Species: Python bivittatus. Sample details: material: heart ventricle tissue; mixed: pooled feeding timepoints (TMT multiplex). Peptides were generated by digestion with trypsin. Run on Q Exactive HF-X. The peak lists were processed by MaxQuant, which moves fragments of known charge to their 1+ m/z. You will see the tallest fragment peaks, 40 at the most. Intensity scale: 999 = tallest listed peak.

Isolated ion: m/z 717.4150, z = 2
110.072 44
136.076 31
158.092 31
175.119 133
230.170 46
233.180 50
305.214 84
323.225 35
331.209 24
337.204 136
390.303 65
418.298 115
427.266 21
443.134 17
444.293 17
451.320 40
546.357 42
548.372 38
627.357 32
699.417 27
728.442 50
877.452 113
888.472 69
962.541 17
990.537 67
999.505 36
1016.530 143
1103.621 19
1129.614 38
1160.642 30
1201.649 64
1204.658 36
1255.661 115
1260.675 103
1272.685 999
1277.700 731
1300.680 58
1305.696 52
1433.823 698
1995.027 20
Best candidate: [+304.2071]-IQC[+57.0215]GGGLLGVR, confident, 99%
Calculated monoisotopic mass: 1432.8145 Da
Backbone bonds with an ion: 8 of 10
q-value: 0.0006
Source protein: Versican core protein (LOC103057662, A0A9F5IU45)
Taxon: Python bivittatus
Residues the ladder does not order: none
Ions assigned:
110.072 44 n/a
136.076 31 n/a
158.092 31 y1-NH3+
175.119 133 y1+
230.170 46 n/a
233.180 50 n/a
305.214 84 cleaved tag
323.225 35 n/a
331.209 24 y3+
337.204 136 n/a
390.303 65 a1+
418.298 115 b1+
427.266 21 y4-NH3+
443.134 17 n/a
444.293 17 y4+
451.320 40 n/a
546.357 42 b2+
548.372 38 n/a
627.357 32 n/a
699.417 27 n/a
728.442 50 y8+
877.452 113 b6+
888.472 69 y9+
962.541 17 a7+
990.537 67 b7+
999.505 36 y10-NH3+
1016.530 143 y10+
1103.621 19 b8+
1129.614 38 n/a
1160.642 30 b9+
1201.649 64 n/a
1204.658 36 n/a
1255.661 115 n/a
1260.675 103 n/a
1272.685 999 n/a
1277.700 731 n/a
1300.680 58 n/a
1305.696 52 n/a
1433.823 698 p+
1995.027 20 n/a